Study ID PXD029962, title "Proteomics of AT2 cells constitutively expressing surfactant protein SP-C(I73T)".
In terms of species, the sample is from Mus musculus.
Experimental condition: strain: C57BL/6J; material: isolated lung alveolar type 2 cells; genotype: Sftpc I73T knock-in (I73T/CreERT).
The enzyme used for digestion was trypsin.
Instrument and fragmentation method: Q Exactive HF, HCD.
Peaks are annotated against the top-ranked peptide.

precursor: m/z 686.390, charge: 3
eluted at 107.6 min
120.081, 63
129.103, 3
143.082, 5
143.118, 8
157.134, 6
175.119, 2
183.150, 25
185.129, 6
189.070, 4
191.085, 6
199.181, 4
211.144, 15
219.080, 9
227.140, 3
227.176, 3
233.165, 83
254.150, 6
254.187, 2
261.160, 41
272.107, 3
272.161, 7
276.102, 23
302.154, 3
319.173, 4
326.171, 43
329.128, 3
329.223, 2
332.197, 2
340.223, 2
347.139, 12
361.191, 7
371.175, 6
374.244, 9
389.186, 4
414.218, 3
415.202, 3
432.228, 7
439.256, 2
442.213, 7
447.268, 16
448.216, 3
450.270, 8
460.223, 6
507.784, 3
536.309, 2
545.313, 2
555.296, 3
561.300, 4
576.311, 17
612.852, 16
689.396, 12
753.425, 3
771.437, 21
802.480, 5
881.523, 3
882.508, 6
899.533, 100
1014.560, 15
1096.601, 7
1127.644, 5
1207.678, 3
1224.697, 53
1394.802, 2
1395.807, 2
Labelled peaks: 899.533 (y8), 233.165 (a2), 120.081 (imm F), 1224.697 (y11), 326.171 (int. PLD), 261.160 (b2), 183.150 (int. IP-CO), 276.102 (int. SMG), 576.311 (y5), 612.852 (y11^2), 447.268 (y4), 1014.560 (y9), 211.144 (int. IP), 689.396 (y6), 347.139 (int. ASMG), 374.244 (b3), 219.080 (int. SM), 450.270 (y8^2), 272.161 (int. LAS), 191.085 (int. SM-CO), 185.129 (int. LA), 882.508 (y8-NH3), 254.150 (int. LAS-H2O), 157.134 (int. LA-CO), 1127.644 (y10), 802.480 (y7), 199.181 (int. IL-CO), 389.186 (int. SMGI), 189.070 (int. MG), 227.176 (int. IL), 507.784 (y9^2), 302.154 (int. MGI), 881.523 (y8-H2O), 129.103 (y1-H2O), 1207.678 (y11-NH3), 536.309 (int. PLDPL), 439.256 (int. IPLD), 1395.807 (y13 M+1), 1394.802 (y13)
Best hit: FILASMGIPLDPLIEGSRK
P(correct): 0.99
Monoisotopic mass: 2056.1391 Da
Matched intensity: 85%
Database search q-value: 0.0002
Protein: Secretoglobin family 3A member 1 (Scgb3a1, Q920D7)
Residues: 62-80
Taxon: Mus musculus
Observed mass: 2056.148 Da
Residues the ladder does not order: F1-I2, A4-M6, G7-I8, G16-K19